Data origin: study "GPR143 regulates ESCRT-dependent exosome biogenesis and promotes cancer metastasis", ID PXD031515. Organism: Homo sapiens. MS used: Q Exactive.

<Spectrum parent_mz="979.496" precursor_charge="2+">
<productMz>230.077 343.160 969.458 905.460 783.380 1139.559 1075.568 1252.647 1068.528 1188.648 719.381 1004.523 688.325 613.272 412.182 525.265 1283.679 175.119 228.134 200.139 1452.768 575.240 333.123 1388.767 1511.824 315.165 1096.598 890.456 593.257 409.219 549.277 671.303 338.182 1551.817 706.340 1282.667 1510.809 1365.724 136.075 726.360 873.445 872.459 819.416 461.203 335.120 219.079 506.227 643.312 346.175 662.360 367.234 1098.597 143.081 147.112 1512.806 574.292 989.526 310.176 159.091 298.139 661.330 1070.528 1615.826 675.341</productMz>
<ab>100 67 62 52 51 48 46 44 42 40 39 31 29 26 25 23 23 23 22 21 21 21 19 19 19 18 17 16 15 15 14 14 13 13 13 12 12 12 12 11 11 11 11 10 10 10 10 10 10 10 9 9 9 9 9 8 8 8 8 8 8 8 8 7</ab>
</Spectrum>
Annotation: y1 = 175.12, y2 = 338.18, y3 = 409.22, y5 = 613.27, y6 = 726.36, y7 = 783.38, y8 = 969.46, y9 = 1068.53, y10 = 1139.56, y11 = 1252.65, y12 = 1365.72, y13 = 1452.77, y14 = 1615.83, b2 = 230.08, b3 = 343.16, b4 = 506.23, b5 = 593.26, b6 = 706.34, b7 = 819.42, b8 = 890.46, b9 = 989.53, y5-CH4SO = 549.28, y6-CH4SO = 662.36, y7-CH4SO = 719.38, y8-CH4SO = 905.46, y9-CH4SO = 1004.52, y10-CH4SO = 1075.57, y11-CH4SO = 1188.65, y13-CH4SO = 1388.77, y14-CH4SO = 1551.82, b5-H2O = 575.24, b6-H2O = 688.33, b8-H2O = 872.46, b8-NH3 = 873.45, a3 = 315.17, internal-NI-CO = 200.14, internal-M[Oxidation]A = 219.08, internal-NI = 228.13, immonium Y = 136.08, immonium W = 159.09
ID: DNIYSILAVWGLGM[Oxidation]AYR (near certain, 99%)
Modifications: oxidation on M14
Molecular formula: C90H136N22O25S
Share of listed intensity explained: 78%
From protein: Phosphorylase b kinase regulatory subunit alpha, liver isoform (PHKA2, P46019)
Residues: 46-62
Species: Homo sapiens
Neutral mass: 1956.977 Da
Order not shown by the fragments: D1-N2, G13-M14